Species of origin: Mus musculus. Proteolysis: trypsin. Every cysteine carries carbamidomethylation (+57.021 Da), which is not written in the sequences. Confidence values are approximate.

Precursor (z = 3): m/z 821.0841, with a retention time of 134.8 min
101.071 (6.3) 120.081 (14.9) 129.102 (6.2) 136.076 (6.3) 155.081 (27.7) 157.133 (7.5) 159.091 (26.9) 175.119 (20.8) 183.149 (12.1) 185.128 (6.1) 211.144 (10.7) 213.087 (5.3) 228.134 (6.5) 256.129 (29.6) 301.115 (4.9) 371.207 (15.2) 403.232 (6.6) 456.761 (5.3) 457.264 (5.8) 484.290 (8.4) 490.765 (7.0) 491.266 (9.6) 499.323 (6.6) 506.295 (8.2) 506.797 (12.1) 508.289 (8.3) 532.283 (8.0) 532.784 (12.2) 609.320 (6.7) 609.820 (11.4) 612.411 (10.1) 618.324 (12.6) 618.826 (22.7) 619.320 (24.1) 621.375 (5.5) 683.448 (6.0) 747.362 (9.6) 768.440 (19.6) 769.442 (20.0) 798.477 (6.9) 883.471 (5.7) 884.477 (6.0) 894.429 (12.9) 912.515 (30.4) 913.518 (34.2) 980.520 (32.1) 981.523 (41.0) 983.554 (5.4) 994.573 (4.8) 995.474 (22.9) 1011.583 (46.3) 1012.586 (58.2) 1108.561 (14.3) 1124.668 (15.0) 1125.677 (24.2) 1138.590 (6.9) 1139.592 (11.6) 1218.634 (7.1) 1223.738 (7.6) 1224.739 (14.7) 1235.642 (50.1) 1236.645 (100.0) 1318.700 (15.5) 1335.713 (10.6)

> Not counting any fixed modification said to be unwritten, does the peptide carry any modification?
No, none to report.

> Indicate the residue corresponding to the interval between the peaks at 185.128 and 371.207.
The interval measures 186.079 and matches tryptophan (W), residue mass 186.079.

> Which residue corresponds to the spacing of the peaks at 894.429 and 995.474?
Here the gap is 101.045, a match for threonine (T) with its residue mass of 101.048.

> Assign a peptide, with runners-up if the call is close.
ALWLSDNQSQPLLTFQTDIDR
Confidence: 99%

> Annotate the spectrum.
101.071 immonium Q, 120.081 immonium F, 157.133 a2, 159.091 immonium W, 175.119 y1, 185.128 b2, 371.207 b3, 403.232 y3, 484.290 b4, 747.362 y6, 894.429 y7, 995.474 y8, 1108.561 y9, 1318.700 y11
Likely also present: KGTVLLADNVIVPGTPDFLAYVR/3 at m/z 820.13, with 499.323 b5, 508.289 y4, 612.411 b6, 621.375 y5, 683.448 b7, 768.440 y6, 798.477 b8, 883.471 y7, 912.515 b9, 980.520 y8, 1011.583 b10, 1124.668 b11, 1138.590 y10, 1223.738 b12, 1235.642 y11